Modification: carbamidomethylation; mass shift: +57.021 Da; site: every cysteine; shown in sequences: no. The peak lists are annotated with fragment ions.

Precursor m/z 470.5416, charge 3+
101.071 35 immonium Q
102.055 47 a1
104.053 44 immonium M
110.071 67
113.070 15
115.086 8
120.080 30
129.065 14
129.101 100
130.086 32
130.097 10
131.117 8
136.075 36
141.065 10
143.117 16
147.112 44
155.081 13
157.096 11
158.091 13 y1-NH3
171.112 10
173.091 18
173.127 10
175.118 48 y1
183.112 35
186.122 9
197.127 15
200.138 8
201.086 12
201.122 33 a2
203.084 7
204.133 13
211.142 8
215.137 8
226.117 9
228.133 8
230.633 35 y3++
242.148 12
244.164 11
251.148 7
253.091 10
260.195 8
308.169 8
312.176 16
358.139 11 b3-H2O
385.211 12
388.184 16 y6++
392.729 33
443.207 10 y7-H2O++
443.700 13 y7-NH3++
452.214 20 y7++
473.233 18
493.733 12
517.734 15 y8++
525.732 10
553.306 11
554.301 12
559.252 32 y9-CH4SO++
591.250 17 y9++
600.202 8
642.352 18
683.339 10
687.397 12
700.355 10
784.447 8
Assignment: EVM[Oxidation]MQAEDERR (good); alternatively EVMM[Oxidation]QAEDERR (speculative)
These differ only in where the modification sits.
Theoretical neutral mass: 1408.6075 Da
Explained intensity: 32%
Backbone bonds with an ion: 6 of 10
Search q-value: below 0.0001
Protein: Myosin-10-like (myh14, A0A671X9Y8)
Measured neutral mass: 1408.603 Da

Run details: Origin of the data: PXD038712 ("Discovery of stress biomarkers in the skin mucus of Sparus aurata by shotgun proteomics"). Sample species: Sparus aurata. Sample conditions: material: skin mucus; treatment: hypoxia. Protease: trypsin. Data acquired on Q Exactive.